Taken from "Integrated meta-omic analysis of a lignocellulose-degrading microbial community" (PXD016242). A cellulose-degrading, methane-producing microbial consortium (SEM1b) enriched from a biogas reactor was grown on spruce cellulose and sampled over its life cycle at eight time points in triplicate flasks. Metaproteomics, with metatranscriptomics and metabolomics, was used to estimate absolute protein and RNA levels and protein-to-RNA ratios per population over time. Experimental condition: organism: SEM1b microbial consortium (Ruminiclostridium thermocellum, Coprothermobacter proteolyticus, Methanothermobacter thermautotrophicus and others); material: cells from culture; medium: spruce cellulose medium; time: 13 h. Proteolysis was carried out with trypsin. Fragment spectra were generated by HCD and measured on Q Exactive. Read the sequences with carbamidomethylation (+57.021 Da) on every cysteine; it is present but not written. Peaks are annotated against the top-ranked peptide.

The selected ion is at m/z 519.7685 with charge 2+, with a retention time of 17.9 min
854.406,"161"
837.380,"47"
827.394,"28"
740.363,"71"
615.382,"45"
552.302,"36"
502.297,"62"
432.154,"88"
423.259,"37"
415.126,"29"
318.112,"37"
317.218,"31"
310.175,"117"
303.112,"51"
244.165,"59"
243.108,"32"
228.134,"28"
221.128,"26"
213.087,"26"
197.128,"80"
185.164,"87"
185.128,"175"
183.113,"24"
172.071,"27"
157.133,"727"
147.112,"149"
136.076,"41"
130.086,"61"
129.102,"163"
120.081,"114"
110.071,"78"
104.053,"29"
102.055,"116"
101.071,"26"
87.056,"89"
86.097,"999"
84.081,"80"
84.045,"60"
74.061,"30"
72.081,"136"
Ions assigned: 147.112 (y1), 310.175 (y2), 423.259 (y3), 552.302 (y4), 740.363 (y6), 854.406 (y7), 185.128 (b2), 129.102 (y1-H2O), 130.086 (y1-NH3), 837.380 (y7-NH3), 157.133 (a2), 172.071 (int NG), 228.134 (int LN), 303.112 (int NGM), 318.112 (int GMQ[Deamidated]), 432.154 (int NGMQ[Deamidated]), 84.081 (immonium K-NH3), 86.097 (immonium L/I), 87.056 (immonium N), 104.053 (immonium M), 136.076 (immonium Y)
Assignment: ALNGMQ[Deamidated]IYK
Estimated confidence: 98%
Also possible: n/a
Calculated mass: 1037.5216 Da
Precursor mass error: +0.8 ppm
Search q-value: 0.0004